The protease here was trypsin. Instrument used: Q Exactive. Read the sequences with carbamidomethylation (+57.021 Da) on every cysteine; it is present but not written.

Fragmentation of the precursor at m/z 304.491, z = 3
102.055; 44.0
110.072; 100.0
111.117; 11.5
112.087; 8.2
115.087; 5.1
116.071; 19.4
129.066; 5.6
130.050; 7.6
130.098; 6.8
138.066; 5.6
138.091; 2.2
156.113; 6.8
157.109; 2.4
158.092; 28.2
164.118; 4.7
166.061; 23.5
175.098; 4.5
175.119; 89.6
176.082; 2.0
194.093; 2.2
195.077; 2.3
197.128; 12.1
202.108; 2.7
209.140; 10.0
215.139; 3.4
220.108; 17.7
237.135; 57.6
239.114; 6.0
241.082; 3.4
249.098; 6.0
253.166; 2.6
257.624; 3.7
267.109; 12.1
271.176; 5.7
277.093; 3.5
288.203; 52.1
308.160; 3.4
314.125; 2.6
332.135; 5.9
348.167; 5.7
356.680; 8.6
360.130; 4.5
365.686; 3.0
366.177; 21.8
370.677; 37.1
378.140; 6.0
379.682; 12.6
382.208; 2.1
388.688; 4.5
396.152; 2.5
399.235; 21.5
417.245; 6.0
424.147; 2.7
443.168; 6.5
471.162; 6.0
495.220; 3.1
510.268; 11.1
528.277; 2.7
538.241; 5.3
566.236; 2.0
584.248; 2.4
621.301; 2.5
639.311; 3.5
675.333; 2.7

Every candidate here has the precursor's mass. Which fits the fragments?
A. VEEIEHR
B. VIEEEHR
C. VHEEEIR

C. Per candidate, the matched b and y ions number 1 for A, 1 for B and 7 for C.

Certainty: near certain, 98%
Interpreted peaks: E immonium (102.055) | H immonium (110.072) | R-NH3 immonium (112.087) | y1-H2O (157.109) | y1-NH3 (158.092) | y1 (175.119) | a2 (209.140) | b2 (237.135) | int. HE-CO (239.114) | int. HE-H2O (249.098) | int. HE (267.109) | y2-NH3 (271.176) | y2 (288.203) | b3-H2O (348.167) | b3 (366.177) | int. HEE-H2O (378.140) | int. HEE (396.152) | y3-H2O (399.235) | y3 (417.245) | b4 (495.220) | y4-H2O (528.277) | y5 (675.333)